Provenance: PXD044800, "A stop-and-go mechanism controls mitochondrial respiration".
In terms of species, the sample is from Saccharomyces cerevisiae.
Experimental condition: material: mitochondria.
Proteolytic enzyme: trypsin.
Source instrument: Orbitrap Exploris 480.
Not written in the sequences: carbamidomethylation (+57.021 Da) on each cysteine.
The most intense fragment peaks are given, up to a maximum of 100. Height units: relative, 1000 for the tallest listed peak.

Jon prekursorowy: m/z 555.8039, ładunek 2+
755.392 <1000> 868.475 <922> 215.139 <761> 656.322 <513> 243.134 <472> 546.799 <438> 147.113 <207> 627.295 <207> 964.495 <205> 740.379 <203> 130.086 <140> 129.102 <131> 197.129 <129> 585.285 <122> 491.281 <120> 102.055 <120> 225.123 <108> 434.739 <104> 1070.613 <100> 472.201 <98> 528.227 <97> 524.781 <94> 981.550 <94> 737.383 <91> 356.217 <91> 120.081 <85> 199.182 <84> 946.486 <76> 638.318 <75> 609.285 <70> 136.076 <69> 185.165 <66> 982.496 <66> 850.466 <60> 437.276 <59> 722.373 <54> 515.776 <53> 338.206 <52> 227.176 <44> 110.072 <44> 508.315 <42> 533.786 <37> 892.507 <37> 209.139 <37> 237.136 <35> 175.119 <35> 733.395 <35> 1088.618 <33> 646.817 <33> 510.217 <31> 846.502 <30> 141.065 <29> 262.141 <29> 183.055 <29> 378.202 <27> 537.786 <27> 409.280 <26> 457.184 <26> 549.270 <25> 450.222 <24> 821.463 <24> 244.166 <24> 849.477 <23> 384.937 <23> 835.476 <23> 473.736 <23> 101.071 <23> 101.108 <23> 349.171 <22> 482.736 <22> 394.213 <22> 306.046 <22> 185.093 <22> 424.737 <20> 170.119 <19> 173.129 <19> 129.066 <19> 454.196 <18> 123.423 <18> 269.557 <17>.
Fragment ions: -
Likeliest peptide: unidentified
Precursor neutral mass: 1109.593 Da